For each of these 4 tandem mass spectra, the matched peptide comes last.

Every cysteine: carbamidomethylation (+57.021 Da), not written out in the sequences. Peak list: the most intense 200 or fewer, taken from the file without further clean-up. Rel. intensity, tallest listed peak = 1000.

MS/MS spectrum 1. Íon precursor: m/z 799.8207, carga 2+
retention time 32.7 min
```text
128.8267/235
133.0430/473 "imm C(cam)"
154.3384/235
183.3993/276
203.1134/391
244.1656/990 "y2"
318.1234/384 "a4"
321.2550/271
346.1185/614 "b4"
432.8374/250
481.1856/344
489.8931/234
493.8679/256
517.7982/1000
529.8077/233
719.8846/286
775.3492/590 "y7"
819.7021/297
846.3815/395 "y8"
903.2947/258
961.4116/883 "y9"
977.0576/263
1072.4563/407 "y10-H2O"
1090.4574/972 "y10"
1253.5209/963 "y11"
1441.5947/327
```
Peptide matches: {"AGGCYEDAEDESAPK": 0.90}

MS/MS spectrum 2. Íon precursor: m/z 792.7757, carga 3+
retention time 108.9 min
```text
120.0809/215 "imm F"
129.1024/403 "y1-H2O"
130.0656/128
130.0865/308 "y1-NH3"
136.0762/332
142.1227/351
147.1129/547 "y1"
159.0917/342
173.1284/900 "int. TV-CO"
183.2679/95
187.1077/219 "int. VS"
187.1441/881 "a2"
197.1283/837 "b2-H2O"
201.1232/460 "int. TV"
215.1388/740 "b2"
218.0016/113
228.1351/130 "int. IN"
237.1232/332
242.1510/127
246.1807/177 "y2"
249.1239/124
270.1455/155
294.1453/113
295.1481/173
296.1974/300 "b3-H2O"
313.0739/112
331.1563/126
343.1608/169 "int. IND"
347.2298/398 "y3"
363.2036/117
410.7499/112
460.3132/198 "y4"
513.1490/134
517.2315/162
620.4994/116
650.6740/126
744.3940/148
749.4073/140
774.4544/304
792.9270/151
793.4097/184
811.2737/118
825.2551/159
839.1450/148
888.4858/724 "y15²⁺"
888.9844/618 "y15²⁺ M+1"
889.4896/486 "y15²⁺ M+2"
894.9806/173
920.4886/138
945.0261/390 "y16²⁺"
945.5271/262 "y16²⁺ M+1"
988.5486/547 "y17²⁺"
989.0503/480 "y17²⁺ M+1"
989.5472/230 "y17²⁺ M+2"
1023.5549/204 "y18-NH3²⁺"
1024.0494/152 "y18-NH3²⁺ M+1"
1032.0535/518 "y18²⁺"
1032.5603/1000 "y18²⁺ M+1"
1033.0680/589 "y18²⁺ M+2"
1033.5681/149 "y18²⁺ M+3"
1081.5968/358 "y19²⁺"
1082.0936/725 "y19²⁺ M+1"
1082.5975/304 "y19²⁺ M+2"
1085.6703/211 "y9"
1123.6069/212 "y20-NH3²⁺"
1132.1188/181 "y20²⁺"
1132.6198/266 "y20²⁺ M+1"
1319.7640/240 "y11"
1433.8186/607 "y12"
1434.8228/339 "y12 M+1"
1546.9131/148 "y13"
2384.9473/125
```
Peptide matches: {"ITVSSINDINSFNLERIITVK": 0.99}

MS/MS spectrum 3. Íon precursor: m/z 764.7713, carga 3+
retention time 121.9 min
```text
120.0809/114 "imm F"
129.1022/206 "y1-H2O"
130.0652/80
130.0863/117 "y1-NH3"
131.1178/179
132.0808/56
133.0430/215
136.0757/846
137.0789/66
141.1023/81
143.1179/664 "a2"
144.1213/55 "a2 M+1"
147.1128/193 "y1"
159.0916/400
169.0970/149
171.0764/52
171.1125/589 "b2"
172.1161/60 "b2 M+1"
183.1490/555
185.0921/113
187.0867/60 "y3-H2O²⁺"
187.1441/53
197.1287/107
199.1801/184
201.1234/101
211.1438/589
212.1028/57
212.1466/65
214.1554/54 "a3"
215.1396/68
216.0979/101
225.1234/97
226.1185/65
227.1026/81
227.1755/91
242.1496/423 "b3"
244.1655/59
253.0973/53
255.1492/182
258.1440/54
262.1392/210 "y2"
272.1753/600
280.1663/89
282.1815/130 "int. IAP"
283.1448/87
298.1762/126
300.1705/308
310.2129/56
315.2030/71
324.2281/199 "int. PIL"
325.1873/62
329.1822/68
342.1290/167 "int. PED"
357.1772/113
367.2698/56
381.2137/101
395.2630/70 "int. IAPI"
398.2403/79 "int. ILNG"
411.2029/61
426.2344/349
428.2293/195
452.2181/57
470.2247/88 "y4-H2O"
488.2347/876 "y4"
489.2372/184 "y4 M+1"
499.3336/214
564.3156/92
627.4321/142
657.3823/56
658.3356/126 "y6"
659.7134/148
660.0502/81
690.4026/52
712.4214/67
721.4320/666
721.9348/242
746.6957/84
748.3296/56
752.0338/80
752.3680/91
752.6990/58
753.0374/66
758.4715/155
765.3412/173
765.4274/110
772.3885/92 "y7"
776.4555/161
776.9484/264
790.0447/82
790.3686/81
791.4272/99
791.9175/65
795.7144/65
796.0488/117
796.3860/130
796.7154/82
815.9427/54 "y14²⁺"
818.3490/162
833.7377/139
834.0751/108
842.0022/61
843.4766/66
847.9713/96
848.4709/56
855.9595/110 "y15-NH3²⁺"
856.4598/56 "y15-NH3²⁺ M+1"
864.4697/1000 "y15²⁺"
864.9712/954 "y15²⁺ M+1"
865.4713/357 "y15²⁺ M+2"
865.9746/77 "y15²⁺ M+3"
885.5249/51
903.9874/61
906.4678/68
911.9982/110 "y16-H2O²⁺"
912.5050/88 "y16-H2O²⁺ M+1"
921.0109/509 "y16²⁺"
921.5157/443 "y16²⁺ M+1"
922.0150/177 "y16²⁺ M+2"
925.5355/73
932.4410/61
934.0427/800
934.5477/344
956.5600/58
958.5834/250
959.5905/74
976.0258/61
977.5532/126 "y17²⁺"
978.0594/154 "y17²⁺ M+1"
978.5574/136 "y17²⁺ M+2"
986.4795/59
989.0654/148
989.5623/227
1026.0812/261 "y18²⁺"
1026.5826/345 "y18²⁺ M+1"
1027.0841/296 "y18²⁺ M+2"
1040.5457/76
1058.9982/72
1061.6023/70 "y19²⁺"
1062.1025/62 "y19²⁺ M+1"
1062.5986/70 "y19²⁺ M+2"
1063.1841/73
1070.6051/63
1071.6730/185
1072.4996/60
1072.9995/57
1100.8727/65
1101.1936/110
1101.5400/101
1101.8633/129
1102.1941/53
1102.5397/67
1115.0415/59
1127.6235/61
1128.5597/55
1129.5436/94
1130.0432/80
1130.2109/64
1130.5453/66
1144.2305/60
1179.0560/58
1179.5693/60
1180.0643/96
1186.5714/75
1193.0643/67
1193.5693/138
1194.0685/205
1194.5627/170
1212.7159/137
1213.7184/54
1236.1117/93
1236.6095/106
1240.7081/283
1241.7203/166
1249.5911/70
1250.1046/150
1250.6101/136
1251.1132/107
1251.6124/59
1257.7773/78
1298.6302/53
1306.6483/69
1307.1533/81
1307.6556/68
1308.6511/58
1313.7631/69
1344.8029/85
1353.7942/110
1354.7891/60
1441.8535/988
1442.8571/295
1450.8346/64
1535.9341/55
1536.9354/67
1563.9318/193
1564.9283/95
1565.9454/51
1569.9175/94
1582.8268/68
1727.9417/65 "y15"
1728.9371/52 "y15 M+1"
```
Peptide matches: {"GIAPILPLFRESILNGLPEDK": 0.99}

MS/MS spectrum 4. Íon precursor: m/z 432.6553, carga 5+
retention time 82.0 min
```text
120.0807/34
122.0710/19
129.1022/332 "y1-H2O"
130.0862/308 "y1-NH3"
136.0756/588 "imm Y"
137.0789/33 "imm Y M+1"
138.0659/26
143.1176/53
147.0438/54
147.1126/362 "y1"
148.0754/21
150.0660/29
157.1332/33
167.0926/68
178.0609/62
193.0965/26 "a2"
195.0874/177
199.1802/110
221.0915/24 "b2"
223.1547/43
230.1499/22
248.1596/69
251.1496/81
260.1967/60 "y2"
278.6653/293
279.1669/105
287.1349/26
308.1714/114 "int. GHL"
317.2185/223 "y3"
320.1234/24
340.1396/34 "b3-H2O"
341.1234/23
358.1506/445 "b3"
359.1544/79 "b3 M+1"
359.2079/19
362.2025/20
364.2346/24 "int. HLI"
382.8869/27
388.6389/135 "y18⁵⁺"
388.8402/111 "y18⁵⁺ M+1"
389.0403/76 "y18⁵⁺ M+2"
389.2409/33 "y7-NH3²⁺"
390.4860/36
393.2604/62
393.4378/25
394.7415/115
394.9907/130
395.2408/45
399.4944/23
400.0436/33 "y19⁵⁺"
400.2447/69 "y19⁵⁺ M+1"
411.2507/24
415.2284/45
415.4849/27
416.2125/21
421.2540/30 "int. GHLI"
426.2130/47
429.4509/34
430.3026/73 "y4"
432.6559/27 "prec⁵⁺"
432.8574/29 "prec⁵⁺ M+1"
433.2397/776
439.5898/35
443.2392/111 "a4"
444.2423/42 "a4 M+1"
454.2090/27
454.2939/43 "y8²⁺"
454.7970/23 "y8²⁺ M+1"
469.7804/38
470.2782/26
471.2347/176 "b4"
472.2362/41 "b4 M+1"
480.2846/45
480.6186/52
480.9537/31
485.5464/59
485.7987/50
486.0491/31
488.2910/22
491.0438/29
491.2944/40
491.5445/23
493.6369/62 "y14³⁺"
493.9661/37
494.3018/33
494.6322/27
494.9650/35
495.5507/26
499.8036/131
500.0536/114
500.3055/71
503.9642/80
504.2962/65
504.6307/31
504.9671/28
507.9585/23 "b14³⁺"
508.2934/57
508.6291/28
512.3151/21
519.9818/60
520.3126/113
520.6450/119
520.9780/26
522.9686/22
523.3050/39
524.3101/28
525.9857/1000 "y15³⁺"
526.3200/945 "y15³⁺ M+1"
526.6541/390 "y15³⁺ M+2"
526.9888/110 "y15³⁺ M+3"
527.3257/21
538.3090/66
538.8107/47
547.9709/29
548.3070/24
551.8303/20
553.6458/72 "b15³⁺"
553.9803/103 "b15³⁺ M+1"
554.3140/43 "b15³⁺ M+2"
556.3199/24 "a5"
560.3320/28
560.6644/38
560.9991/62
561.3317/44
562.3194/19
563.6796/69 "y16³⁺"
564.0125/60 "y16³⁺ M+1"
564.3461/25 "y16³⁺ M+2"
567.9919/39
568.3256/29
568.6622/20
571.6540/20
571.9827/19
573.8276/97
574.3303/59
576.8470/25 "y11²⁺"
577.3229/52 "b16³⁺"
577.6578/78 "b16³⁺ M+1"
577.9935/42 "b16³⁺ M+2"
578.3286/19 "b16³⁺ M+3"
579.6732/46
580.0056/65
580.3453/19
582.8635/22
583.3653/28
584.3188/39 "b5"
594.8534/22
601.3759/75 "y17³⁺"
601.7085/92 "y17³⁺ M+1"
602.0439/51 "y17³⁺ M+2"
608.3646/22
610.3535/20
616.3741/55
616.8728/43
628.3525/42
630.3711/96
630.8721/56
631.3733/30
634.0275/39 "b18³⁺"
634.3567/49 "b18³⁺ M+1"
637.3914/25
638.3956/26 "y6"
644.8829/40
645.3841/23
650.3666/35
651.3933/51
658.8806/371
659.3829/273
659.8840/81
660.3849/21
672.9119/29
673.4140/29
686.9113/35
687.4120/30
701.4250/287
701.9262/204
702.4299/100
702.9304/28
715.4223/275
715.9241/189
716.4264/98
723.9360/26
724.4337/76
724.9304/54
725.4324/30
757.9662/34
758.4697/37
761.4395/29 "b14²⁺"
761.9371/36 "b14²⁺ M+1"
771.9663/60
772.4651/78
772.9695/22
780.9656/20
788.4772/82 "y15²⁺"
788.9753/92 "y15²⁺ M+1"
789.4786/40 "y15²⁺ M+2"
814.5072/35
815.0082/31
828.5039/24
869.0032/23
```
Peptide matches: {"YGHLIPGRISGTLRHALGLK": 0.99}

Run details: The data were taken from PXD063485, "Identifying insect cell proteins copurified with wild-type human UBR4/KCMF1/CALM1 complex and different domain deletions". The biological material was derived from Trichoplusia ni. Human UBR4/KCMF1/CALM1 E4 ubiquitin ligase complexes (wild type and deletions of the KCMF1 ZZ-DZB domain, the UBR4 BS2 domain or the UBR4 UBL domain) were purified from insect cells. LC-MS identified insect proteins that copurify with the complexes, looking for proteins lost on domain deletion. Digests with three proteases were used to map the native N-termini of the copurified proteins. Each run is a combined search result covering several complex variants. Sample details: strain: High Five cells; material: purified recombinant human UBR4/KCMF1/CALM1 complex with copurified insect proteins; extract: HisTrap affinity and size-exclusion purification. Protease: trypsin. Fragmentation: HCD; instrument: Orbitrap Exploris 480.